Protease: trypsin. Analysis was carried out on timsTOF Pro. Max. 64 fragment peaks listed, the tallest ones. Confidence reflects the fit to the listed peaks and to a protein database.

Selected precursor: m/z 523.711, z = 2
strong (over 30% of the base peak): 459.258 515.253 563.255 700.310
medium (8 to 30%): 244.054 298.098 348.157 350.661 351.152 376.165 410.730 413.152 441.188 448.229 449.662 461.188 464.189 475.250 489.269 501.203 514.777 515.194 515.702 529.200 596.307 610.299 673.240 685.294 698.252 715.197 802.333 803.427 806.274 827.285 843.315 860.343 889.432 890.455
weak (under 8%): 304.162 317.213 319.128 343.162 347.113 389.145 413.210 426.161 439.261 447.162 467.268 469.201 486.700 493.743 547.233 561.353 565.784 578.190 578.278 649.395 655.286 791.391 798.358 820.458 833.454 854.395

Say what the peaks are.
y2 (304.16), y3 (464.19), y4 (563.26), y5 (700.31), y5(2+) (350.66), y6 (860.34), b2 (347.11), y3-NH3 (447.16), y6-NH3 (843.32), prec-NH3(2+) (515.19), internal-VC(+57.02)E (389.15)

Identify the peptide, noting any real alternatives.
WC(+57.02)HVC(+57.02)ER 0.99

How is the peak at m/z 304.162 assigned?
That's y2 at m/z 304.162, in other words the last 2 residues (ER), charge 1+.